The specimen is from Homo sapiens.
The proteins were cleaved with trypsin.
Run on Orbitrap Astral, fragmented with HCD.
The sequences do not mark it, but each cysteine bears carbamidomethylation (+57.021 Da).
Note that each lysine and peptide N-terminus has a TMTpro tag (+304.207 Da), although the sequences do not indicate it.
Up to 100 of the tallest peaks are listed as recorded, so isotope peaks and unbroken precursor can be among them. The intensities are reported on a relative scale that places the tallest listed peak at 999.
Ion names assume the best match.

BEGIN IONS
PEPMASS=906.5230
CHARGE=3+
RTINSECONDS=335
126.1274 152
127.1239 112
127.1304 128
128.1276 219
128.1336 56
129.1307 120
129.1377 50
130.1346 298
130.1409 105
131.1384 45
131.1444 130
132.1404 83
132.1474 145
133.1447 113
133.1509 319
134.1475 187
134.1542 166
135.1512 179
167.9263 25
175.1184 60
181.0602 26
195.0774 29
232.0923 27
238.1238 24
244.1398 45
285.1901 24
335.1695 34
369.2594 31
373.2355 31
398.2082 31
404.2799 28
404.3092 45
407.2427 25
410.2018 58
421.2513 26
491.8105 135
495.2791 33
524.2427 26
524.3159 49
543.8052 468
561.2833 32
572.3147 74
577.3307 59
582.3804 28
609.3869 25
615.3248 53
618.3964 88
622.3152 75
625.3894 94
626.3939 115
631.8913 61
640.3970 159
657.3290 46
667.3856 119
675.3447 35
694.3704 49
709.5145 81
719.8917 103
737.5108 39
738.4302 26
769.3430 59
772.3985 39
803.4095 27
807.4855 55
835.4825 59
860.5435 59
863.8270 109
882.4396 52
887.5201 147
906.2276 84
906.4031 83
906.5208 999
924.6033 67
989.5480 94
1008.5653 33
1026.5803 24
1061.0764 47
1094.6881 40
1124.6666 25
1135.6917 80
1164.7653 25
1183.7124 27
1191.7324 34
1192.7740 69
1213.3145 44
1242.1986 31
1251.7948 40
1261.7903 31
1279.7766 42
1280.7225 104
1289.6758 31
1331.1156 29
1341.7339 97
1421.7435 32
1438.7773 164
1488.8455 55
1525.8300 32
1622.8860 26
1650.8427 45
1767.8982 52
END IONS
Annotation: y1 = 175.1184 | y7 = 667.3856 | y8 = 738.4302 | y9 = 835.4825 | y11 = 989.5480 | y11(2+) = 495.2791 | y12(2+) = 543.8052 | y13(2+) = 572.3147 | y15 = 1341.7339 | y16 = 1438.7773 | y16(2+) = 719.8917 | y17 = 1525.8300 | b1 = 737.5108 | b1(2+) = 369.2594 | b4(2+) = 491.8105 | b7 = 1279.7766 | b7(2+) = 640.3970 | y16-17 = 1421.7435 | b7-18 = 1261.7903 | b7-17(2+) = 631.8913 | b11-18(2+) = 807.4855 | a1 = 709.5145 | a7 = 1251.7948 | precursor(3+) = 906.5208 | tag reporter = 126.1274 | tag reporter = 127.1239 | tag reporter = 127.1304 | tag reporter = 128.1276 | tag reporter = 128.1336 | tag reporter = 129.1307 | tag reporter = 129.1377 | tag reporter = 130.1346 | tag reporter = 130.1409 | tag reporter = 131.1384 | tag reporter = 131.1444 | tag reporter = 132.1404 | tag reporter = 132.1474 | tag reporter = 133.1447 | tag reporter = 133.1509 | tag reporter = 134.1475 | tag reporter = 134.1542 | tag reporter = 135.1512
Peptide call: KTSGPLSPPTGPPGPAPAGPAVR
Match confidence: 0.99
Modifications: only the fixed ones
Formula: C110[13C]14H203N29[15N]4O34
Monoisotopic mass: 2716.5521 Da
Mass error: -1.8 ppm
Bond coverage: 12 of 22
Taxon: Homo sapiens
Precursor neutral mass: 2716.547 Da